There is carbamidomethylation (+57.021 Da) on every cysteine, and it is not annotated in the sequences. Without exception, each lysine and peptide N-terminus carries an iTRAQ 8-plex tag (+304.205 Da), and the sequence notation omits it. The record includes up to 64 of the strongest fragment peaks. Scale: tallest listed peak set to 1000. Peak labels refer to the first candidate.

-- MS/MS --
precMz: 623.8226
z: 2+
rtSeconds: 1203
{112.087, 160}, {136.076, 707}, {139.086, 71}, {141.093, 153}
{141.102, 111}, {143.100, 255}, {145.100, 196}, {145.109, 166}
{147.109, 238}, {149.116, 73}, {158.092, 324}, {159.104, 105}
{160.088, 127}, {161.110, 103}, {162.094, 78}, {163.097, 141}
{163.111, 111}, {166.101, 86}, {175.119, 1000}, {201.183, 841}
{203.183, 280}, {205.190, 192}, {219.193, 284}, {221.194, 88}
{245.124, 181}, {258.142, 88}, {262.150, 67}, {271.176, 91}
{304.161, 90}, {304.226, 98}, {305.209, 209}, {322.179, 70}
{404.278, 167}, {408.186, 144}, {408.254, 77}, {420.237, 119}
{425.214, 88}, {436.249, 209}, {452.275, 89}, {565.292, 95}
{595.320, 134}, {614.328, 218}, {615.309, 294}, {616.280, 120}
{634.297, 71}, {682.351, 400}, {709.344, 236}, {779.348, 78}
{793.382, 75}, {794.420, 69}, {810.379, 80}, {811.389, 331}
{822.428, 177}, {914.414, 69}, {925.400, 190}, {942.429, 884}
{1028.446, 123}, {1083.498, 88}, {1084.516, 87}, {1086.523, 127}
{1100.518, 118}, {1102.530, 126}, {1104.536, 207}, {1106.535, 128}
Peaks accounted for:
- 175.12: y1 +R
- 262.15: y2 +S
- 425.21: y3 +Y
- 595.32: y5 +GL
- 682.35: y6 +S
- 811.39: y7 +E
- 436.25: b1 +M
- 565.29: b2 +E
- 709.34: b4 +SG
- 822.43: b5 +L
- 158.09: y1-NH3
- 245.12: y2-NH3
- 408.19: y3-NH3
- 793.38: y7-H2O
- 408.25: a1
- 615.31: parent-NH3^2
- 258.14: internal SGL
- 112.09: immonium R-NH3
- 136.08: immonium Y
- 305.21: intact tag
Best match: MESGLYSR
Confidence: almost certain
Bond coverage: 7 of 7 | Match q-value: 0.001 | From protein: ATP-dependent zinc metalloprotease FtsH (ftsH, B0JN40) | Residues: 465-472 | Protein's organism: Microcystis aeruginosa | Residues the ladder does not order: none

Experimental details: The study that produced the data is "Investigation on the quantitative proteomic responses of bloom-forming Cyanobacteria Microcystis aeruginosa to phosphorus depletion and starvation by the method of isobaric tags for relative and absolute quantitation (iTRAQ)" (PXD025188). The origin of the sample is Microcystis aeruginosa. The study asks how phosphorus limitation changes the proteome of the bloom-forming cyanobacterium Microcystis aeruginosa FACHB-905 and its microcystin production. Cultures were grown for 7 days at 5.4, 0.054 or 0 mg/L phosphorus, and biological replicates were combined in one 8-plex iTRAQ experiment. The runs are the 15 SCX fractions of that single labelled mixture. Sample conditions: strain: FACHB-905; material: cells; medium: BG-11 with varied phosphorus; time: 7 days; mixed conditions: phosphorus 5.4 mg/L (2 replicates), 0.054 mg/L (3 replicates), 0 mg/L (3 replicates); fraction: SCX fraction 6. The protein sample was treated with trypsin for digestion. Instrument: Q Exactive HF; fragmentation: HCD.